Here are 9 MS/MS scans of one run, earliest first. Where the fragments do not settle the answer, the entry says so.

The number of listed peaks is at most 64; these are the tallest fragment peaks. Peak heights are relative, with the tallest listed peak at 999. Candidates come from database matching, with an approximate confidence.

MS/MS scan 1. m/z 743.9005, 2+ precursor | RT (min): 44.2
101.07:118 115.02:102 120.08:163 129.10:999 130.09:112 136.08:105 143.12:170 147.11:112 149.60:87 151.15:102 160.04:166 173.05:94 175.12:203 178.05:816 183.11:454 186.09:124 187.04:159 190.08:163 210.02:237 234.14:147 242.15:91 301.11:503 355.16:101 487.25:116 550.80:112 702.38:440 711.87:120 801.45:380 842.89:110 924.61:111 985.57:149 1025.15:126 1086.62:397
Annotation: 301.11 b3; 702.38 y7; 1086.62 y11; 801.45 y8; 175.12 y1; 985.57 y10; 101.07 imm Q; 173.05 b2; 242.15 internal VAA
Top hit: DGQVTALVATNVAAR via the M+1 peak, 99%
Molecular formula: C62H108N20O22

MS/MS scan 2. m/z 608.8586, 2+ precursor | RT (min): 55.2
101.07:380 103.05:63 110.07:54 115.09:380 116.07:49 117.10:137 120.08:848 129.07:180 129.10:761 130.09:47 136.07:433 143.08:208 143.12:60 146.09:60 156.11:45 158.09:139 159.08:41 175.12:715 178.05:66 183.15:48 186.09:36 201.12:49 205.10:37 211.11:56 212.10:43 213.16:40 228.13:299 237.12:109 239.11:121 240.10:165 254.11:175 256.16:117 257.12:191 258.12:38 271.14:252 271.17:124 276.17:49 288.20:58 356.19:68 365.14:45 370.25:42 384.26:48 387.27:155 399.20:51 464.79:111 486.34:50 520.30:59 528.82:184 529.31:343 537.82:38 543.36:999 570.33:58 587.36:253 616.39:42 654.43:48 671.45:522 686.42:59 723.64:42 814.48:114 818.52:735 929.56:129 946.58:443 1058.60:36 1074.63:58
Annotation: 543.36 y5; 120.08 imm F; 818.52 y7; 175.12 y1; 671.45 y6; 946.58 y8; 115.09 a1; 101.07 imm Q; 529.31 y9-17(2+); 271.14 b2; 143.08 b1; 257.12 internal QQ; 254.11 b2-17; 387.27 y3; 158.09 y1-17; 929.56 y8-17; 271.17 y2-17; 256.16 internal GVV; 288.20 y2; 1074.63 y9; 399.20 b3; 486.34 y4; 276.17 internal FK; 384.26 internal KGVV; 654.43 y6-17; 370.25 y3-17; 213.16 internal VI; 537.82 y9(2+)
Top hit: (carb)-VQQFKGVVIR, 90%
Molecular formula: C55H93N17O14

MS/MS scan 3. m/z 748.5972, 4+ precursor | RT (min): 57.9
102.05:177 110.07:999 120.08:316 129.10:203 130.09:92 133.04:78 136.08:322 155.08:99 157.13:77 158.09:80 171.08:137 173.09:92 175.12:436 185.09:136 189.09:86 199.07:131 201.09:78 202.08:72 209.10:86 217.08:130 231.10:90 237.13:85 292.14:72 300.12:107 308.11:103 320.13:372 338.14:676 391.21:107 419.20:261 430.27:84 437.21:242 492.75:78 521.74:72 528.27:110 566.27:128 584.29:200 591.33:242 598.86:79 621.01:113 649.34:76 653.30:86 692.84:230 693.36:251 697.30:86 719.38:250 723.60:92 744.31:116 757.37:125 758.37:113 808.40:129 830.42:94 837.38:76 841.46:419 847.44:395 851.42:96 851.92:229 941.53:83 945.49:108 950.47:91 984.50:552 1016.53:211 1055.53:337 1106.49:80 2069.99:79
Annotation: 110.07 imm H; 338.14 b3; 984.50 y8; 175.12 y1; 847.44 y7; 320.13 b3-18; 1055.53 y9; 120.08 imm F; 419.20 b4-18; 719.38 y6; 437.21 b4; 591.33 y5; 692.84 y12(2+); 851.92 y15(2+) isotope; 584.29 b5; 102.05 a1; 171.08 internal TS-18; 199.07 internal DT-18; 217.08 internal DT; 566.27 b5-18; 757.37 y13(2+); 744.31 b6; 528.27 y9(2+); 308.11 internal FC(cam); 851.42 y15(2+); 830.42 y7-17; 173.09 a2; 231.10 internal TE; 209.10 internal AH; 189.09 internal TS; 237.13 internal HV; 158.09 y1-17; 492.75 y8(2+); 133.04 imm C(cam); 201.09 b2; 649.34 y11(2+)
Top hit: EAHVFC(cam)LNDTTSTESELAHQQALMTR via the M+2 peak, 95%
Molecular formula: C124H197N37O45S2

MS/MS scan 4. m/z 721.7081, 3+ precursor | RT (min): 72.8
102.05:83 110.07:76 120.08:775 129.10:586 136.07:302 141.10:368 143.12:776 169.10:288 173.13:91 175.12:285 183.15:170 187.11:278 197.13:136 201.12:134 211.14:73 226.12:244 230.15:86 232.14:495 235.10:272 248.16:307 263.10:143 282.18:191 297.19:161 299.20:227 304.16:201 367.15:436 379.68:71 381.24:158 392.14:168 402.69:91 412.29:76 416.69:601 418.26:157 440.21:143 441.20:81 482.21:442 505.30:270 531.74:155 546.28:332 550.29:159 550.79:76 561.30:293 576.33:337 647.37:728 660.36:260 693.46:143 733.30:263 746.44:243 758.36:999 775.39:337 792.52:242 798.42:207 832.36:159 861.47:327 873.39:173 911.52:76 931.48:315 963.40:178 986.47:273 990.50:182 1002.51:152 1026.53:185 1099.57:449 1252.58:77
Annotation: 120.08 imm F; 647.37 y7; 129.10 y1-18; 141.10 b2-18(2+); 576.33 y6; 861.47 y9; 248.16 y2; 505.30 y5; 746.44 y8; 299.20 b2; 798.42 b6; 282.18 b2-17; 1026.53 b8; 990.50 y10; 392.14 internal DFE; 418.26 y4; 201.12 y4-17(2+); 230.15 y2-18; 102.05 imm E; 1252.58 y12; 911.52 b7
Top hit: LK(cam)ELEQIDFEDVAASGLTK, 50% or (cam)-LKELEQIDFEDVAASGLTK, 20%

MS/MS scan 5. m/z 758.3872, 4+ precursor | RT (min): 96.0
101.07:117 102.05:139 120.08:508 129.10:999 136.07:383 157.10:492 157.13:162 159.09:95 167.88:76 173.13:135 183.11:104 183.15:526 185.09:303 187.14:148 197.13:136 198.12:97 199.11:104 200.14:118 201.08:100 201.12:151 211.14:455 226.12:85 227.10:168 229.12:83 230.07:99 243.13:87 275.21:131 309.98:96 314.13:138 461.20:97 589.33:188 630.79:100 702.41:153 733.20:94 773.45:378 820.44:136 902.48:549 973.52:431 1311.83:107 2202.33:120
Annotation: 129.10 y1-18; 902.48 y8; 157.10 a2; 973.52 y9; 136.07 imm Y; 773.45 y7; 185.09 b2; 589.33 y5; 702.41 y6; 102.05 imm E; 314.13 b3; 820.44 y15(2+); 275.21 y2
Top hit: SPEPILSYDKC(cam)TPLLDN(deam)LAEAIENAKK, 85% or SPEPILSYDKC(cam)TPLLDNLAEAIENAKK via the M+1 peak, 5%
Molecular formula: C133H216N32O46S

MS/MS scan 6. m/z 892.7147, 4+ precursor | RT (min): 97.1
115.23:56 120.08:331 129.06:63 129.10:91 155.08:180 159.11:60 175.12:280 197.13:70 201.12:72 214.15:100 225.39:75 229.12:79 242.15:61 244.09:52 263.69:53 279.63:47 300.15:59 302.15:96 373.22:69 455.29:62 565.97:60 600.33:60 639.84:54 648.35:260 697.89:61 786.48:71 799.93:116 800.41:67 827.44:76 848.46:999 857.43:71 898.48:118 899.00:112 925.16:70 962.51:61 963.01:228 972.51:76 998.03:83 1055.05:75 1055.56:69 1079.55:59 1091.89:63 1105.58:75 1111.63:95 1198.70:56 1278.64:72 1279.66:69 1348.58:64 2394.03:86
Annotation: 848.46 y15(2+); 120.08 imm F; 175.12 y1; 648.35 y11(2+); 155.08 internal PG; 799.93 y14(2+); 302.15 internal PGF; 998.03 y18(2+); 229.12 internal ID; 1105.58 y20(2+); 1055.05 y19(2+); 201.12 b2; 857.43 b8; 197.13 internal VP; 962.51 y17(2+); 697.89 y12(2+); 565.97 y15(3+); 1079.55 y30(3+); 300.15 internal EGI; 639.84 y11-17(2+)
Top hit: LSEEGIDLLLADSTNAEVPGFVPPERDISNVLR via the M+2 peak, 90%
Molecular formula: C156H253N41O54

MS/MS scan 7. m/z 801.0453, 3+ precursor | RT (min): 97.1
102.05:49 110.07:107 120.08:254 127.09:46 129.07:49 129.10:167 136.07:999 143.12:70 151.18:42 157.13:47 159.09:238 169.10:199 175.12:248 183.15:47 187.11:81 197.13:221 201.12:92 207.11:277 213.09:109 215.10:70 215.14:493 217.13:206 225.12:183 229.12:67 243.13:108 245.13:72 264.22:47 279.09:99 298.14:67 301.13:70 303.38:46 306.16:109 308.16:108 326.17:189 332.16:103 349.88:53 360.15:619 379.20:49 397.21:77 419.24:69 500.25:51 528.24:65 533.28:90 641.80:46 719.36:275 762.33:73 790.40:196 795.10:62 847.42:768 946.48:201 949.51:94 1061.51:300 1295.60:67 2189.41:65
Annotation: 136.07 imm Y; 847.42 y7; 360.15 internal PFD; 215.14 a2; 1061.51 y9; 719.36 y5; 120.08 imm F; 175.12 y1; 159.09 imm W; 217.13 internal PF-28; 946.48 y8; 169.10 internal AP; 790.40 y6; 326.17 b3-18; 225.12 b2-18; 213.09 internal DP; 306.16 y2; 243.13 b2; 332.16 internal PAY; 279.09 internal YD; 533.28 y4; 187.11 internal DV-28; 397.21 b4-18; 245.13 internal PF; 301.13 internal WN; 215.10 internal DV; 419.24 y3; 1295.60 y11; 528.24 internal PFDPA; 129.07 internal GA; 102.05 a1
Top hit: EITAPFDPAYAYDVGAWNIMR via the M+1 peak, 99%
Molecular formula: C111H158N26O32S

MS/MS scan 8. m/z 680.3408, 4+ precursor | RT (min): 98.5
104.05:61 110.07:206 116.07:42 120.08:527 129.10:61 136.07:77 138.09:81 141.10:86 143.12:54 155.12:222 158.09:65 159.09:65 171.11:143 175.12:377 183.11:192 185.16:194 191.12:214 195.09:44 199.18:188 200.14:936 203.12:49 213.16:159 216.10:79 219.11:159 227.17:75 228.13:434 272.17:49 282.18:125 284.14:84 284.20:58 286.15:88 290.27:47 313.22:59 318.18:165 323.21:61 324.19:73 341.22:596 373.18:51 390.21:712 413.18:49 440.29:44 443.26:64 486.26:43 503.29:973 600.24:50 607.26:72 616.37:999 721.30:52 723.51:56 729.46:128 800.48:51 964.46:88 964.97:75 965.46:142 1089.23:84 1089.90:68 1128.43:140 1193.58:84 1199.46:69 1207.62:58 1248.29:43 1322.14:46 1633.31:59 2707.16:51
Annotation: 616.37 y5; 503.29 y4; 200.14 a2; 390.21 y3; 341.22 b3; 120.08 imm F; 228.13 b2; 175.12 y1; 191.12 internal AF-28; 110.07 imm H; 185.16 internal LV-28; 199.18 internal LL-28; 318.18 internal VAF; 213.16 internal LV; 219.11 internal AF; 171.11 internal VA; 729.46 y6; 964.46 y16(2+); 286.15 y2-17; 284.14 internal PW; 216.10 internal SQ; 136.07 imm Y; 227.17 internal LL; 324.19 b3-17; 607.26 internal PWEGH; 159.09 imm W; 158.09 y1-17; 104.05 imm M; 323.21 b3-18; 313.22 a3; 284.20 internal LVA; 1207.62 y10; 143.12 internal VA-28; 721.30 internal PWEGHN; 373.18 y3-17; 413.18 internal PWE; 440.29 b4; 195.09 internal GH
Top hit: NLLVAFMPWEGHNYEDAIILSQR via the M+2 peak, 85%
Molecular formula: C124H186N32O35S

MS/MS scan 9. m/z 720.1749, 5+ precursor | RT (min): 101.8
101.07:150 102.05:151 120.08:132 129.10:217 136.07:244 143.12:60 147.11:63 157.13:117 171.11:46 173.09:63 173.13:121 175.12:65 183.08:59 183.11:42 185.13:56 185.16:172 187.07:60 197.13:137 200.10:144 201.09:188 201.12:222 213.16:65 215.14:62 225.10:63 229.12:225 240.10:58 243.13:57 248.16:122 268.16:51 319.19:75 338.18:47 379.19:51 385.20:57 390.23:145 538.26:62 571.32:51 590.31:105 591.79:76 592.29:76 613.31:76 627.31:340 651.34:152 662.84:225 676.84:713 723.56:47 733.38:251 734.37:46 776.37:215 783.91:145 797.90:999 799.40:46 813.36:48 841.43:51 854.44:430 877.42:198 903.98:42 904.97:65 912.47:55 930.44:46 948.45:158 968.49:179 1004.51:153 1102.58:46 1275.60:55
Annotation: 797.90 b15(2+); 676.84 b13(2+); 854.44 b16(2+); 627.31 b12(2+); 733.38 b14(2+); 229.12 internal VE; 201.12 internal TV; 129.10 y1-18; 776.37 y8; 877.42 y9; 201.09 internal EA; 968.49 b18(2+); 185.16 internal VI-28; 948.45 y10; 102.05 imm E; 101.07 imm Q; 390.23 y4; 200.10 internal AQ; 197.13 internal LT-18; 248.16 y2; 173.13 internal TV-28; 157.13 internal AL-28; 590.31 y6; 591.79 b11(2+); 319.19 y3; 213.16 internal VI; 147.11 y1; 173.09 internal AT; 215.14 internal LT; 187.07 internal GE; 143.12 a2; 183.08 internal EA-18; 385.20 b7(2+); 243.13 internal IE; 185.13 internal AL; 1275.60 y13; 171.11 b2; 1102.58 b21-17(2+); 930.44 y10-18; 903.98 b17(2+); 183.11 internal TV-18
Top hit: IGNRRGDNAPMAVIELVEALTVAQQATGEAEAATK via the M+2 peak, 99%
Molecular formula: C151H256N46O53S

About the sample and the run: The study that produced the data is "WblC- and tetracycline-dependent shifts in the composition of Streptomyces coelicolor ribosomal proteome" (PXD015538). Source organism: Streptomyces coelicolor A3(2). Sample details: strain: A3(2); material: 70S ribosome fraction; genotype: wild type; treatment: untreated. Proteins were digested with trypsin. Fragmentation by HCD; spectra measured on Q Exactive.